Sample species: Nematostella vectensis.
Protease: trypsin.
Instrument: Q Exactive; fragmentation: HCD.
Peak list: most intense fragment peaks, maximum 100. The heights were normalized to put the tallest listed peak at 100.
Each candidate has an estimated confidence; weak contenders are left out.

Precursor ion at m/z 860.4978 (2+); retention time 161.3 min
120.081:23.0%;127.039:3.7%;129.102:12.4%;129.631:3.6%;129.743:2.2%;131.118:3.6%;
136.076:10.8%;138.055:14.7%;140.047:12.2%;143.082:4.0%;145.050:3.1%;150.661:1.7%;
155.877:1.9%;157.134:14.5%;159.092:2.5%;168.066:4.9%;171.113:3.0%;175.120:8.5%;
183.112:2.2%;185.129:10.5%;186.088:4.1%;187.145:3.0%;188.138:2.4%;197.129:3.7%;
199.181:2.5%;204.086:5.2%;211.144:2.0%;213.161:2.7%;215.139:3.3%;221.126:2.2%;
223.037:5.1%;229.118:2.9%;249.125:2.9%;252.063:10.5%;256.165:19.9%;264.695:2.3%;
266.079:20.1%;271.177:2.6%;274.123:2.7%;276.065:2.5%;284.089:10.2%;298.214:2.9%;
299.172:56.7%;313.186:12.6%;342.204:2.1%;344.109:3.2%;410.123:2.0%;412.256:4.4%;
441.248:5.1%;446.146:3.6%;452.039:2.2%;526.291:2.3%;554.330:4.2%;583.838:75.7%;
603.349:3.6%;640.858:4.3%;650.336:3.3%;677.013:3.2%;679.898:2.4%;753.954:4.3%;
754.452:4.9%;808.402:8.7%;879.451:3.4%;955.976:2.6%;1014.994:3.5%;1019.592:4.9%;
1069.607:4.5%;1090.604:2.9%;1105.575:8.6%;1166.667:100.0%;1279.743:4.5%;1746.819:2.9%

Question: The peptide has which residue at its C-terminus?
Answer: Arginine (R)

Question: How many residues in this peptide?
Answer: 15 residues in total.

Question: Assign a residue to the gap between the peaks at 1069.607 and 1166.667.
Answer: Gap of 97.060 observed, consistent with residue mass 97.053 for proline (P).

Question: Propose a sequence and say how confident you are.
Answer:
- [+43.0058]-VIGQIPPWLNGTLLR, probability 0.90

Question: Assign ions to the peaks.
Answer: y1 175.120, y9 1069.607, y10 1166.667, y10++ 583.838, y11 1279.743, b1 143.082, b2 256.165, b3 313.186, b4 441.248, b5 554.330, y2-NH3 271.177, int(IG) 171.113, int(GQ) 186.088, int(TL-CO) 187.145, int(TL-H2O) 197.129, int(IP) 211.144, int(TL) 215.139, int(IGQ) 299.172, int(IGQI) 412.256, imm W 159.092

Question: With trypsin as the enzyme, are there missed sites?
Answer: No, none.

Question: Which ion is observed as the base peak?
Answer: The ion at m/z 1166.667 is y10, corresponding to the last 10 residues (PPWLNGTLLR), charge 1+.